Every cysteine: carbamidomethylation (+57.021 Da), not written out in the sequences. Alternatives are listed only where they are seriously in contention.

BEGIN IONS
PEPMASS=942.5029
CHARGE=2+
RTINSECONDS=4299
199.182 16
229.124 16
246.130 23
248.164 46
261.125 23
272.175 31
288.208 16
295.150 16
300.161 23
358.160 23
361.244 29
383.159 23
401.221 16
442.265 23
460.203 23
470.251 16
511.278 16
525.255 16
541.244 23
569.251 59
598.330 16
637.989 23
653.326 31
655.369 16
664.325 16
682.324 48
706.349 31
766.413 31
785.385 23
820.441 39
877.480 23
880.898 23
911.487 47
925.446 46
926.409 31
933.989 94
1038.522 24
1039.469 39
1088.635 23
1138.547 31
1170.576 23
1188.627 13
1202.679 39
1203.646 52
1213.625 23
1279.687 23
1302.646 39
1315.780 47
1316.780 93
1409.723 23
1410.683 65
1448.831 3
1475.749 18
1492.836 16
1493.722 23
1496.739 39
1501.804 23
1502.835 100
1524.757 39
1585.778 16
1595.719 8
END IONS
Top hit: SGTHWLNEIVCLILTK
Confidence: probable
PTMs: only the fixed ones; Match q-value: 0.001; Order not shown by the fragments: S1-W5, E8-L12, T15-K16
Peak identities: {"y2": 248.164, "y3": 361.244, "b5": 569.251, "b6-H2O": 664.325, "b6": 682.324, "precursor-NH3++": 933.989, "y9": 1088.635, "y10": 1202.679, "y11": 1315.780, "b12": 1410.683}

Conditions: Proteins were digested with trypsin.